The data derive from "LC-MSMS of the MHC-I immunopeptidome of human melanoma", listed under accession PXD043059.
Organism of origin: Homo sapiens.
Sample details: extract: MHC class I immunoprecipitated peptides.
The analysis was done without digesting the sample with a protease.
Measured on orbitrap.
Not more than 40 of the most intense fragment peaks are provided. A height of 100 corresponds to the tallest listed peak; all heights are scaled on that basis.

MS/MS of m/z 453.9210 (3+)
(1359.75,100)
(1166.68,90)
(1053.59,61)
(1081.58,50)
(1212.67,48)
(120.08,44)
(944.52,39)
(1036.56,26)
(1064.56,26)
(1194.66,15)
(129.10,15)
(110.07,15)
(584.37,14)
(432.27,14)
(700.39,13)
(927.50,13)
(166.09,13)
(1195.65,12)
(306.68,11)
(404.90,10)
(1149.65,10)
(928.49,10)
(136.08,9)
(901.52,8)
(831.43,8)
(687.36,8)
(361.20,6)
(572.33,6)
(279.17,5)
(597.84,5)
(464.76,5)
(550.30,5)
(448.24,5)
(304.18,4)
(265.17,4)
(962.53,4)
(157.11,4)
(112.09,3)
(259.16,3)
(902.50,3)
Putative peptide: RFKPMQRHLF (confidence 0.99)
PTMs: none
Molecular formula: C63H98N20O12S
Mass error: +1.3 ppm
Intensity explained: 73%
Bond coverage: 8 of 9
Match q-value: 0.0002
Measured neutral mass: 1358.741 Da
Residues the ladder does not order: R1-F2
Explained peaks: 110.07 imm H, 112.09 imm R-NH3, 120.08 imm F, 166.09 y1+, 265.17 b4++, 279.17 y2+, 304.18 b2+, 432.27 b3+, 448.24 p-NH3+++, 572.33 y4+, 597.84 b9++, 700.39 y5+, 831.43 y6+, 927.50 b7-NH3+, 928.49 y7+, 944.52 b7+, 1053.59 a8+, 1064.56 b8-NH3+, 1081.58 b8+, 1166.68 a9+, 1194.66 b9+, 1359.75 p+